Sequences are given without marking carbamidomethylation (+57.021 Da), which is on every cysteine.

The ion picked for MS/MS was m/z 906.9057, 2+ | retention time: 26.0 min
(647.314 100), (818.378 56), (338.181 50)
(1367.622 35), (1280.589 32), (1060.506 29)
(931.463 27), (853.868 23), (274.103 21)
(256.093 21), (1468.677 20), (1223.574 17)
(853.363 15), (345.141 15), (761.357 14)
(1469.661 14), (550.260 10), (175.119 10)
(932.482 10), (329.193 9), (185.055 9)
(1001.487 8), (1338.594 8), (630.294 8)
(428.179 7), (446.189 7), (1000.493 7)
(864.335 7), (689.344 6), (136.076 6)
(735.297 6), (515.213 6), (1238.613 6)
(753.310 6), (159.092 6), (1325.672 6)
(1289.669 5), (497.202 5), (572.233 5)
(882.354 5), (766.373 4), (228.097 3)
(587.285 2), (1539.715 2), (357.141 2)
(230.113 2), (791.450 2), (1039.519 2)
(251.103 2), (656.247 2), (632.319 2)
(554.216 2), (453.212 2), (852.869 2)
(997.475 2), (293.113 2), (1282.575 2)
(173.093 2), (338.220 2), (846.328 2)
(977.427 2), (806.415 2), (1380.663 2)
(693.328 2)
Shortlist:
1. DSAATSGYEIGNPPDYR 99%
Precursor mass error: +0.3 ppm; Taxon: Homo sapiens; Precursor neutral mass: 1811.797 Da
Explained peaks:
(647.314 100) [y5+], (818.378 56) [y7+], (338.181 50) [y2+]
(1367.622 35) [y12+], (1280.589 32) [y11+], (1060.506 29) [y9+]
(931.463 27) [y8+], (853.868 23) [?], (274.103 21) [b3+]
(256.093 21) [b3-H2O+], (1468.677 20) [y13+], (1223.574 17) [y10+]
(853.363 15) [?], (345.141 15) [b4+], (761.357 14) [y6+]
(1469.661 14) [?], (550.260 10) [y4+], (175.119 10) [y1+]
(932.482 10) [?], (329.193 9) [?], (185.055 9) [b2-H2O+]
(1001.487 8) [?], (1338.594 8) [?], (630.294 8) [y5-NH3+]
(428.179 7) [b5-H2O+], (446.189 7) [b5+], (1000.493 7) [?]
(864.335 7) [b9-H2O+], (689.344 6) [?], (136.076 6) [imm(Y)]
(735.297 6) [b8-H2O+], (515.213 6) [b6-H2O+], (1238.613 6) [?]
(753.310 6) [b8+], (159.092 6) [?], (1325.672 6) [?]
(1289.669 5) [?], (497.202 5) [?], (572.233 5) [b7-H2O+]
(882.354 5) [b9+], (766.373 4) [?], (228.097 3) [?]
(587.285 2) [?], (1539.715 2) [y14+], (357.141 2) [?]
(230.113 2) [internal SAA], (791.450 2) [?], (1039.519 2) [?]
(251.103 2) [?], (656.247 2) [?], (632.319 2) [?]
(554.216 2) [?], (453.212 2) [y3+], (852.869 2) [?]
(997.475 2) [?], (293.113 2) [internal YE], (1282.575 2) [?]
(173.093 2) [internal AT], (338.220 2) [?], (846.328 2) [?]
(977.427 2) [b10-H2O+], (806.415 2) [?], (1380.663 2) [?]
(693.328 2) [?]

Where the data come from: The sample material stems from Homo sapiens. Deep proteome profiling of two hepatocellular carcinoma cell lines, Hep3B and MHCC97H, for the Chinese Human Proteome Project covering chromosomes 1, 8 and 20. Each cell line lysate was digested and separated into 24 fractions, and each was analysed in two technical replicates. Recorded for this sample: run type: fraction series; strain: Hep3B; material: cells; health: hepatocellular carcinoma; method: Q Exactive, data-dependent LC-MS/MS; fraction: fraction 20. MS2 fragmentation method: HCD.